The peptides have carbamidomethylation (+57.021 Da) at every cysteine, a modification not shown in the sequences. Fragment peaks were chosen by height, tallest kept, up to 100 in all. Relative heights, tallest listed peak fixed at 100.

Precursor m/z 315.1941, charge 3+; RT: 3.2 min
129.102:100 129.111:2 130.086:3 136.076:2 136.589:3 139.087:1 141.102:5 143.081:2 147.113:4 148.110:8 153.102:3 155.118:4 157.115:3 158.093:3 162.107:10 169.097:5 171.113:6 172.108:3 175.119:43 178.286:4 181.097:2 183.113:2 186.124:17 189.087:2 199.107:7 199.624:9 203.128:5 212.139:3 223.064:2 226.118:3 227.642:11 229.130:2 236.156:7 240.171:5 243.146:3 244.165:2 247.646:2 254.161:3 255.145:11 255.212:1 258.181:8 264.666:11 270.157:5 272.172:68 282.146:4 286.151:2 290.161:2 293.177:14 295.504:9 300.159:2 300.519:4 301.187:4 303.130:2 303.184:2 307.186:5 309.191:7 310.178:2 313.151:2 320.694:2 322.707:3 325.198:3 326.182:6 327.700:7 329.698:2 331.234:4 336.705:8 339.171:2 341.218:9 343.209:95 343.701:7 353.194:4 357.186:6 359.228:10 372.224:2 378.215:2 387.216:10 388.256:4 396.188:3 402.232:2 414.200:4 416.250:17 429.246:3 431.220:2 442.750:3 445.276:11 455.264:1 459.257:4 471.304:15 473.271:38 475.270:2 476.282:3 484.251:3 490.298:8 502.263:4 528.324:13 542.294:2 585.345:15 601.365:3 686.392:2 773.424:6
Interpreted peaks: 175.119: y1 +R, 272.172: y2 +P, 136.589: y2²⁺, 343.209: y3 +A, 172.108: y3²⁺, 471.304: y4 +K, 236.156: y4²⁺, 528.324: y5 +G, 264.666: y5²⁺, 585.345: y6 +G, 293.177: y6²⁺, 686.392: y7 +T, 343.701: y7²⁺, 773.424: y8 +S, 387.216: y8²⁺, 258.181: b2 +K(+42.05)S, 359.228: b3 +T, 416.250: b4 +G, 473.271: b5 +G, 601.365: b6 +K, 301.187: b6²⁺, 336.705: b7²⁺ +A, 158.093: y1-NH3, 254.161: y2-H2O, 255.145: y2-NH3, 325.198: y3-H2O, 326.182: y3-NH3, 227.642: y4-NH3²⁺, 378.215: y8-H2O²⁺, 240.171: b2-H2O, 341.218: b3-H2O, 171.113: b3-H2O²⁺, 199.624: b4-H2O²⁺, 455.264: b5-H2O, 327.700: b7-H2O²⁺, 331.234: a3, 388.256: a4, 445.276: a5, 309.191: parent-H2O³⁺, 141.102: internal-AP-CO, 169.097: internal-AP, 186.124: internal-GK, 189.087: internal-ST, 243.146: internal-GGK, 303.130: internal-STGG
Match: K(+42.05)STGGKAPR
Match probability: 0.90
Calculated mass: 942.5611 Da
Intensity explained: 66%
Bond coverage: 8 of 8
Observed mass: 942.560 Da
Order not fixed by the main ion series: none

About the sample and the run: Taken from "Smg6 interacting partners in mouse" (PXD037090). The sample was sourced from Mus musculus. Sample conditions: material: chromatoid body from testis; genotype: control (Smg6 floxed, Ngn3-Cre negative); extract: DDX4 immunoprecipitation (chromatoid body isolation). Enzyme used for proteolysis: trypsin. Fragmentation by HCD; spectra measured on LTQ Orbitrap Elite.